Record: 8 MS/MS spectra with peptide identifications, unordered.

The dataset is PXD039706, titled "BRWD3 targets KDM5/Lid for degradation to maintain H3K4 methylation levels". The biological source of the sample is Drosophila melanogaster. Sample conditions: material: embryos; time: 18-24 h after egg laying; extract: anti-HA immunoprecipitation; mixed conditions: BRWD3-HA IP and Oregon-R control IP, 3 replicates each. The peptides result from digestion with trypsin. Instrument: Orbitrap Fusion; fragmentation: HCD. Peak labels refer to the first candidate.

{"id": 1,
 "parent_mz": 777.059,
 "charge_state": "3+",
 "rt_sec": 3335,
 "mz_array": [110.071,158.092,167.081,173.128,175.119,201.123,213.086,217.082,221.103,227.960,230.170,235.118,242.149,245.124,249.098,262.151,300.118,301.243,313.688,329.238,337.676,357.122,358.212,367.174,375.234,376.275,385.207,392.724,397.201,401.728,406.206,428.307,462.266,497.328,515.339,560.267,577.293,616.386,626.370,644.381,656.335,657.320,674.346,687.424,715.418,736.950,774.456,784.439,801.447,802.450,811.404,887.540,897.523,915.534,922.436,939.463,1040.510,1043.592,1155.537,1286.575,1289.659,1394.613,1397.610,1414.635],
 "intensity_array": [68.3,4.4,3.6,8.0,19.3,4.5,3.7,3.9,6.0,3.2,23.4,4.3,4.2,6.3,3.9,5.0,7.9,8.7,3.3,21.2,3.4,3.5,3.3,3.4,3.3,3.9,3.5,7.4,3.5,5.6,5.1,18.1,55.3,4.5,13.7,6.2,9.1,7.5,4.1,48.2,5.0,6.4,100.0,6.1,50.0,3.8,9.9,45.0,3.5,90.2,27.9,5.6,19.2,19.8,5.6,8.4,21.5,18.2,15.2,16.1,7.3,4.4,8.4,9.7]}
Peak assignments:
* 175.119 = y1
* 262.151 = y2
* 375.234 = y3
* 462.266 = y4
* 577.293 = y5
* 674.346 = y6
* 337.676 = y6^2+
* 811.404 = y7
* 406.206 = y7^2+
* 939.463 = y8
* 1040.510 = y9
* 1155.537 = y10
* 1286.575 = y11
* 1414.635 = y12
* 329.238 = b1
* 428.307 = b2
* 515.339 = b3
* 644.381 = b4
* 715.418 = b5
* 802.450 = b6
* 915.534 = b7
* 1043.592 = b8
* 1289.659 = b10
* 158.092 = y1-NH3
* 245.124 = y2-NH3
* 358.212 = y3-NH3
* 560.267 = y5-NH3
* 656.335 = y6-H2O
* 657.320 = y6-NH3
* 397.201 = y7-H2O^2+
* 922.436 = y8-NH3
* 1397.610 = y12-NH3
* 497.328 = b3-H2O
* 626.370 = b4-H2O
* 784.439 = b6-H2O
* 897.523 = b7-H2O
* 301.243 = a1
* 616.386 = a4
* 687.424 = a5
* 774.456 = a6
* 887.540 = a7
* 173.128 = internal SI-CO
* 201.123 = internal SI
* 213.086 = internal PD
* 217.082 = internal SE
* 235.118 = internal HP
* 242.149 = internal IQ
* 300.118 = internal PDS
* 367.174 = internal TQH
* 110.071 = immonium H
* 230.170 = whole tag
Likeliest peptide: [TMT6plex]-VVSEASIQMDTQHPDSISR, probability 0.99
Modified residues: a TMT 6/10/11-plex tag on the N-terminus
Explained intensity: 94%
Measured neutral mass: 2328.155 Da

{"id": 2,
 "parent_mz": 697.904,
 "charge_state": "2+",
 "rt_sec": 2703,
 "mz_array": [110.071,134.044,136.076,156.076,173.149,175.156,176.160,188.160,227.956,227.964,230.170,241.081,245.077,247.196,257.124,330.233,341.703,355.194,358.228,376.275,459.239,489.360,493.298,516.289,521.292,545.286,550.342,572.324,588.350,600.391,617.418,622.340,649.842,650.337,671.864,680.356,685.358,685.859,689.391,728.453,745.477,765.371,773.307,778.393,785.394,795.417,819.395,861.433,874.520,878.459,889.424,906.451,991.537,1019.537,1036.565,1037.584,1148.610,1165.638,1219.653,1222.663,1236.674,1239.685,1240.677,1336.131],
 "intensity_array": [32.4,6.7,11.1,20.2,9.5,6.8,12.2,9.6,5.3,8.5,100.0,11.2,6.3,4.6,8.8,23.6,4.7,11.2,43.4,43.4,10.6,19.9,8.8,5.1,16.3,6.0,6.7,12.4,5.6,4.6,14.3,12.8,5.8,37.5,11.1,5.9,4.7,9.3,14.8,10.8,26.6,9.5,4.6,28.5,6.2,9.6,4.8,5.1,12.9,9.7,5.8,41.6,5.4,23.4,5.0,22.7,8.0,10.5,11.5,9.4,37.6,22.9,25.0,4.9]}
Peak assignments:
* 376.275 = y1
* 489.360 = y2
* 617.418 = y3
* 745.477 = y4
* 874.520 = y5
* 1037.584 = y6
* 358.228 = b1
* 521.292 = b2
* 650.337 = b3
* 778.393 = b4
* 906.451 = b5
* 1019.537 = b6
* 600.391 = y3-NH3
* 728.453 = y4-NH3
* 889.424 = b5-NH3
* 330.233 = a1
* 493.298 = a2
* 622.340 = a3
* 878.459 = a5
* 991.537 = a6
* 689.391 = precursor-NH3^2+
* 257.124 = internal QQ
* 136.076 = immonium Y
* 230.170 = whole tag
Likeliest peptide: [TMT6plex]-QYEQQIK[TMT6plex], probability 0.99
Modified residues: a TMT 6/10/11-plex tag on the N-terminus and a TMT 6/10/11-plex tag on K7
Explained intensity: 57%
Measured neutral mass: 1393.793 Da

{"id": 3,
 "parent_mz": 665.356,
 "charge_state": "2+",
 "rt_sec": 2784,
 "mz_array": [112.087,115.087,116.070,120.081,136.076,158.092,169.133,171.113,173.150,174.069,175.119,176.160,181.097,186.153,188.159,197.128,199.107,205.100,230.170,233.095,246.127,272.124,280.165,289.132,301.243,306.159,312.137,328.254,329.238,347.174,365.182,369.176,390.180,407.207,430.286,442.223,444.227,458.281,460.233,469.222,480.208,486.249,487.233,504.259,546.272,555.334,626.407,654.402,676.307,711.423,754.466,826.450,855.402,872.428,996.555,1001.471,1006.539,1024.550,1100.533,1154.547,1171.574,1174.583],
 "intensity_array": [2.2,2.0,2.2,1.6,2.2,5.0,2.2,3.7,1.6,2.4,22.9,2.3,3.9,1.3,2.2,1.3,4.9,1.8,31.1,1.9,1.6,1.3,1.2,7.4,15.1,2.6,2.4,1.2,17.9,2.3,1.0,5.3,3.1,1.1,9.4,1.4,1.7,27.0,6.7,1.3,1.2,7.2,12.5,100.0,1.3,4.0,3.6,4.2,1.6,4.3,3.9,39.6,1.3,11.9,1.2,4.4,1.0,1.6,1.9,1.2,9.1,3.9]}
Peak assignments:
* 175.119 = y1
* 306.159 = y2
* 407.207 = y3
* 504.259 = y4
* 676.307 = y6
* 872.428 = y8
* 1001.471 = y9
* 329.238 = b1
* 458.281 = b2
* 555.334 = b3
* 654.402 = b4
* 711.423 = b5
* 826.450 = b6
* 1024.550 = b8
* 158.092 = y1-NH3
* 289.132 = y2-NH3
* 390.180 = y3-NH3
* 486.249 = y4-H2O
* 487.233 = y4-NH3
* 855.402 = y8-NH3
* 1006.539 = b8-H2O
* 301.243 = a1
* 430.286 = a2
* 626.407 = a4
* 996.555 = a8
* 169.133 = internal PV-CO
* 171.113 = internal PT-CO
* 181.097 = internal PT-H2O
* 197.128 = internal PV
* 199.107 = internal PT
* 205.100 = internal TM-CO
* 233.095 = internal TM
* 272.124 = internal VGD
* 369.176 = internal PVGD
* 112.087 = immonium R-NH3
* 230.170 = whole tag
Likeliest peptide: [TMT6plex]-VEPVGDPTMR, probability 0.99
Modified residues: a TMT 6/10/11-plex tag on the N-terminus
Explained intensity: 86%
Measured neutral mass: 1328.697 Da

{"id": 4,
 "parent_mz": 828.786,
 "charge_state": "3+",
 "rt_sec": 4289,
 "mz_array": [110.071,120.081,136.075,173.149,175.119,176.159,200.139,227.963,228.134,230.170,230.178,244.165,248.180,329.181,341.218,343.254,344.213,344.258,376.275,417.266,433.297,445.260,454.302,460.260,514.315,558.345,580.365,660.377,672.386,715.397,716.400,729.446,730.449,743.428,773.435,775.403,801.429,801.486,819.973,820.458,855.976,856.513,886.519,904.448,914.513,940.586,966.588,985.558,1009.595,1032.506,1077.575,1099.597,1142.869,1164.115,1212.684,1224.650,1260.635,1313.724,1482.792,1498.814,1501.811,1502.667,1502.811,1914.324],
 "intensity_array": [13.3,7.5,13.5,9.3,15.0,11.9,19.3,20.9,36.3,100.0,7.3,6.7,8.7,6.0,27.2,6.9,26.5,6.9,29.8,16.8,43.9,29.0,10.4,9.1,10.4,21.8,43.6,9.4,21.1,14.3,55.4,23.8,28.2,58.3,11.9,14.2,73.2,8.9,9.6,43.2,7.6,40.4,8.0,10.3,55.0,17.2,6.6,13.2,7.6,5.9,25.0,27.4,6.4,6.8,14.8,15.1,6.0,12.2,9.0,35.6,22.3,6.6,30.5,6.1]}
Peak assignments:
* 175.119 = y1
* 1077.575 = y18^2+
* 460.260 = b2
* 660.377 = b4
* 775.403 = b5
* 904.448 = b6
* 1032.506 = b7
* 1009.595 = y8-NH3
* 120.081 = immonium F
* 230.170 = whole tag
Likeliest peptide: [TMT6plex]-TESIDEQLNQAPQFIRPLR, probability 0.90
Modified residues: a TMT 6/10/11-plex tag on the N-terminus
Explained intensity: 15%
Measured neutral mass: 2483.336 Da

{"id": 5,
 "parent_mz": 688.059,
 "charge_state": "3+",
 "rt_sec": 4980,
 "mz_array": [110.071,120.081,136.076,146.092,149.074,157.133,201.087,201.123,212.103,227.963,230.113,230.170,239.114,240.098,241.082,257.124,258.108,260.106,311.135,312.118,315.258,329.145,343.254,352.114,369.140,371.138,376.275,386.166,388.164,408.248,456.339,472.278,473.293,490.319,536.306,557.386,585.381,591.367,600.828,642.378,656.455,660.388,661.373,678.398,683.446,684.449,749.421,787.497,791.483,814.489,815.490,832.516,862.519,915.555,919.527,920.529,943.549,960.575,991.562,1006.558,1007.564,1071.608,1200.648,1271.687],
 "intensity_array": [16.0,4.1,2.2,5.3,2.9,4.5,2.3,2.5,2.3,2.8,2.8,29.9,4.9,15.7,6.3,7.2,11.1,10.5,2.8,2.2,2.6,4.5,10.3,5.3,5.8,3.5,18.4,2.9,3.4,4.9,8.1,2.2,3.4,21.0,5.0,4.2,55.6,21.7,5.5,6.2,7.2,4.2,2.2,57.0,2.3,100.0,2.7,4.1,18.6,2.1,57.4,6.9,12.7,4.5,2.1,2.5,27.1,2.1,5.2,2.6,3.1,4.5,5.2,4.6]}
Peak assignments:
* 376.275 = y1
* 490.319 = y2
* 591.367 = y3
* 678.398 = y4
* 791.483 = y5
* 862.519 = y6
* 991.562 = y7
* 343.254 = b1
* 456.339 = b2
* 585.381 = b3
* 684.449 = b4
* 815.490 = b5
* 943.549 = b6
* 1071.608 = b7
* 1200.648 = b8
* 1271.687 = b9
* 473.293 = y2-NH3
* 660.388 = y4-H2O
* 661.373 = y4-NH3
* 315.258 = a1
* 557.386 = a3
* 656.455 = a4
* 787.497 = a5
* 915.555 = a6
* 201.087 = internal EA
* 201.123 = internal IS
* 230.113 = internal QE-CO
* 240.098 = internal QE-H2O
* 257.124 = internal QQ
* 258.108 = internal QE
* 260.106 = internal MQ
* 311.135 = internal QEA-H2O
* 329.145 = internal QEA
* 386.166 = internal QQE
* 388.164 = internal MQQ
* 230.170 = whole tag
Likeliest peptide: [TMT6plex]-ILEVMQQEAISTNK[TMT6plex], probability 0.99
Modified residues: a TMT 6/10/11-plex tag on the N-terminus and a TMT 6/10/11-plex tag on K14
Explained intensity: 82%
Measured neutral mass: 2061.155 Da

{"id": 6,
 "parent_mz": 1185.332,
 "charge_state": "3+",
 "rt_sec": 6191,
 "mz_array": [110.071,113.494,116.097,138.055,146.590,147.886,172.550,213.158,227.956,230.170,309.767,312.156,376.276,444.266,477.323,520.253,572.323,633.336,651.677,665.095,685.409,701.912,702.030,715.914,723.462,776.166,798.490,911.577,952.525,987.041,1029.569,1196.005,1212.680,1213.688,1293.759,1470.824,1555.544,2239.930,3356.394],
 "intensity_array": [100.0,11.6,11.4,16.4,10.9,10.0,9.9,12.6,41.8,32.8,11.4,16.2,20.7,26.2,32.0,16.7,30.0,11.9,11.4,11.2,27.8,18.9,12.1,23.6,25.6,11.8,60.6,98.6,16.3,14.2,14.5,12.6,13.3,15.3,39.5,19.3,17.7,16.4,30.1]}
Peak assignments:
* 376.276 = y1
* 477.323 = y2
* 723.462 = y4
* 952.525 = y6
* 1212.680 = y8
* 444.266 = b2
* 572.323 = b3
* 685.409 = b4
* 798.490 = b5
* 911.577 = b6
* 1293.759 = b10
* 715.914 = b11^2+
* 312.156 = internal PVD
* 520.253 = internal PVDAH
* 633.336 = internal PVDAHI
* 110.071 = immonium H
* 230.170 = whole tag
* 1213.688 = y8 iso1
Likeliest peptide: [TMT6plex]-VDQLLLPVDAHIADNQLSGIFLNDFVTK[TMT6plex], probability 0.90
Modified residues: a TMT 6/10/11-plex tag on the N-terminus and a TMT 6/10/11-plex tag on K28
Explained intensity: 65%
Measured neutral mass: 3552.974 Da

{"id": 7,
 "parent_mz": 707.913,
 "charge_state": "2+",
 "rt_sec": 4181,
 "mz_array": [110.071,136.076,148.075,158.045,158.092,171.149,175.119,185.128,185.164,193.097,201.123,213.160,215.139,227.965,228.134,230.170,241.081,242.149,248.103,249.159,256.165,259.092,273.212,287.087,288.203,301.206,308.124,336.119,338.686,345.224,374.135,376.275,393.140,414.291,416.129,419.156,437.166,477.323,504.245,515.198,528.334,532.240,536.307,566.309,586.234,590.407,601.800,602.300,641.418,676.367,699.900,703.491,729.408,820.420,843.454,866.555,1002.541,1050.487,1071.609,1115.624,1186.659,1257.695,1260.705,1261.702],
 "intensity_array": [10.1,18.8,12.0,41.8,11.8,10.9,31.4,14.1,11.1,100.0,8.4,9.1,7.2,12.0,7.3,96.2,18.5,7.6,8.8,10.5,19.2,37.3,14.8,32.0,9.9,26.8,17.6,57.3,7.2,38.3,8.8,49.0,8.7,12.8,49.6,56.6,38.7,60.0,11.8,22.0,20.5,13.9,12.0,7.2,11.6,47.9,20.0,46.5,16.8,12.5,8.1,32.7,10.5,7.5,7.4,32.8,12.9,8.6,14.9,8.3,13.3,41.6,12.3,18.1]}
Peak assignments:
* 175.119 = y1
* 345.224 = y3
* 301.206 = b1
* 414.291 = b2
* 528.334 = b3
* 641.418 = b4
* 158.092 = y1-NH3
* 273.212 = a1
* 230.170 = whole tag
Likeliest peptide: [TMT6plex]-AINILSNDLGR, probability 0.90
Modified residues: a TMT 6/10/11-plex tag on the N-terminus
Explained intensity: 18%
Measured neutral mass: 1413.811 Da

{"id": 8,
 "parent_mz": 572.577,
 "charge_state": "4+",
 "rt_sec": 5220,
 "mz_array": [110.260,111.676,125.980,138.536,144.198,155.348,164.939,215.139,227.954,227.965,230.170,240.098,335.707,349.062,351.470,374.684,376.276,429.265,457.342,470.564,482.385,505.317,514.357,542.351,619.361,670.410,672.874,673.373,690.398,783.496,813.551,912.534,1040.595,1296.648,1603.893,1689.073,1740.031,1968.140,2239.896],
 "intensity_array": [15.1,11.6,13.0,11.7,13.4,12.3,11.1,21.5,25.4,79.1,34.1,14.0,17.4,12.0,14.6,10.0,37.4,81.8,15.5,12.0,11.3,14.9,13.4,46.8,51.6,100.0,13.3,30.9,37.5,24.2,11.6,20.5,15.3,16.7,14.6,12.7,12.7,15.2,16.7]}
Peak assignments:
* 376.276 = y1
* 505.317 = y2
* 619.361 = y3
* 690.398 = y4
* 429.265 = b2
* 542.351 = b3
* 670.410 = b4
* 783.496 = b5
* 912.534 = b6
* 1040.595 = b7
* 673.373 = y4-NH3
* 514.357 = a3
* 215.139 = internal LT
* 230.170 = whole tag
Likeliest peptide: [TMT6plex]-AQLQIEQLTTELANEK[TMT6plex], probability 0.99
Modified residues: a TMT 6/10/11-plex tag on the N-terminus and a TMT 6/10/11-plex tag on K16
Explained intensity: 56%
Measured neutral mass: 2286.279 Da